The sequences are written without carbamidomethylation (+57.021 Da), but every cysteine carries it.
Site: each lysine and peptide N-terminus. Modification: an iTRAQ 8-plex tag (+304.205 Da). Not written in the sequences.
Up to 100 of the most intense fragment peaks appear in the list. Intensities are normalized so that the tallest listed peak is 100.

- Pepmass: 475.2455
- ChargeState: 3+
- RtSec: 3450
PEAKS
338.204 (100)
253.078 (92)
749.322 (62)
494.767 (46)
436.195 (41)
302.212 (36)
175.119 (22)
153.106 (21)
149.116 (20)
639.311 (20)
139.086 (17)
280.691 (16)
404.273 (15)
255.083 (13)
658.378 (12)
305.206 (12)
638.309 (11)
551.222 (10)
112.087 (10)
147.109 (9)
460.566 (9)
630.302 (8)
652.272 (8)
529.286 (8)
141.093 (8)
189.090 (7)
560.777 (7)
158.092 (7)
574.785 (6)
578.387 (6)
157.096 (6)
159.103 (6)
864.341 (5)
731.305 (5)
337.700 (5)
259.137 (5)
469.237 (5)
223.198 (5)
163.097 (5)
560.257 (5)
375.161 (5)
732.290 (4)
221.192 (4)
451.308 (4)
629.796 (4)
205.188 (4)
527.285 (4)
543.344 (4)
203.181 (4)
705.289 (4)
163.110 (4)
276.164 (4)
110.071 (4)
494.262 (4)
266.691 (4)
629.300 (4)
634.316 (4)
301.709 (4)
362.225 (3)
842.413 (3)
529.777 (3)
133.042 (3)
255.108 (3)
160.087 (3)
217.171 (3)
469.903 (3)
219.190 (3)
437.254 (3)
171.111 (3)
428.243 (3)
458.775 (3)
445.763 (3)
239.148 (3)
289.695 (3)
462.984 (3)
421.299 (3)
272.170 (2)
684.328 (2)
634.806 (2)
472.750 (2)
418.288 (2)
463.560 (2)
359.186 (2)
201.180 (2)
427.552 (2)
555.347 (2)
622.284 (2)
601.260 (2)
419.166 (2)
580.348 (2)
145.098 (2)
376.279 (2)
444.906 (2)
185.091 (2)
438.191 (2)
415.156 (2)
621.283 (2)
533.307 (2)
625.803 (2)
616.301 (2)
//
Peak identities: 175.119 = y1 +R, 276.164 = y2 +T, 436.195 = y3 +C, 551.222 = y4 +D, 652.272 = y5 +T, 749.322 = y6 +P, 375.161 = y6^2, 864.341 = y7 +D, 404.273 = b1 +V, 280.691 = b2^2 +R, 338.204 = b3^2 +D, 437.254 = b5^2 +PT, 494.767 = b6^2 +D, 574.785 = b7^2 +C, 158.092 = y1-17, 259.137 = y2-17, 419.166 = y3-17, 731.305 = y6-18, 732.290 = y6-17, 543.344 = b2-17, 658.378 = b3-17, 428.243 = b5-18^2, 616.301 = b8-18^2, 376.279 = a1, 469.237 = parent-18^3, 112.087 = R-17 immonium, 133.042 = C(cam) immonium
Ranking: {"VRDPTDCTR": "99%"}
Mods: only the fixed ones | Monoisotopic mass: 1422.7192 Da | Intensity explained: 46% | Bond coverage: 8 of 8

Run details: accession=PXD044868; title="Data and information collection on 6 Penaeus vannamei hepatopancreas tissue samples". The origin of the sample is Penaeus vannamei. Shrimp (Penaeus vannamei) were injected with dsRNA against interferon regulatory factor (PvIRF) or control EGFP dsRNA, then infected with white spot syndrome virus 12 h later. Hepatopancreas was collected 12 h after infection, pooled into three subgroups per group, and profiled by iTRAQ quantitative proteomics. Conditions of this sample: material: hepatopancreas; treatment: white spot syndrome virus infection; time: 12 h post infection. Protease for the digest: trypsin. The mass spectrometer used for acquisition was Q Exactive HF.